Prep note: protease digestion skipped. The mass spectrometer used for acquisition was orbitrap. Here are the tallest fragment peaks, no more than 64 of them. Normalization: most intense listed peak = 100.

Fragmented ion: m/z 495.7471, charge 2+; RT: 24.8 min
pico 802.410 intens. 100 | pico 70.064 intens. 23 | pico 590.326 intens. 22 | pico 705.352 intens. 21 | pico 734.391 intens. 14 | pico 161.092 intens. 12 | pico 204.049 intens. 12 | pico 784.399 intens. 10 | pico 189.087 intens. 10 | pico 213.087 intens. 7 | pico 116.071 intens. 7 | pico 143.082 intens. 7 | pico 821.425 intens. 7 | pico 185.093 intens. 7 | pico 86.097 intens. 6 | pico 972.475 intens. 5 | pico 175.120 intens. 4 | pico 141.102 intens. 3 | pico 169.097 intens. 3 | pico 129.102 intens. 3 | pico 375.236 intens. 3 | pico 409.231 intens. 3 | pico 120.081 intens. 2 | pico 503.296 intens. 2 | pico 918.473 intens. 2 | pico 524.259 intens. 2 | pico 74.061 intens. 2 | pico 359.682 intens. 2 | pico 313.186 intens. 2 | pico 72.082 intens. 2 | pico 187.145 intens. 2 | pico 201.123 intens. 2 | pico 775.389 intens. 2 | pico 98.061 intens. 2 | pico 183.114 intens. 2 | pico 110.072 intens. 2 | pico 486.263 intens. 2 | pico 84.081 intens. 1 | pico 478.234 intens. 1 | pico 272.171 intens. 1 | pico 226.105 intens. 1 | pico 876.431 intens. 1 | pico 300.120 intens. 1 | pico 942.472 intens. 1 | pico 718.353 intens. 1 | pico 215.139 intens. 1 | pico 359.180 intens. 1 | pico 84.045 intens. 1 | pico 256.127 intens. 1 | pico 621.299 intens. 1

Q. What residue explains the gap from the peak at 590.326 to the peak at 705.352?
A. The match is aspartate (D): gap 115.026, residue mass 115.027.

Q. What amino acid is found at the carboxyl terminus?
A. Arginine [R].

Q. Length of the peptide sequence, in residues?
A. 9 residues.

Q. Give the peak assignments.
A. 175.120 y1, 375.236 y3, 503.296 y4, 590.326 y5, 705.352 y6, 802.410 y7, 189.087 b2, 486.263 y4-NH3, 784.399 y7-H2O, 161.092 a2, 183.114 SL-H2O internal, 185.093 PD-CO internal, 201.123 SL internal, 213.087 PD internal, 300.120 PDS internal, 70.064 imm. P, 74.061 imm. T, 84.045 imm. Q-NH3, 86.097 imm. L/I

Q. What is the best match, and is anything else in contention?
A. STPDSQSLR
Confidence: 0.99

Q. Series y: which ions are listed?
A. y1, y3, y4, y5, y6 and y7.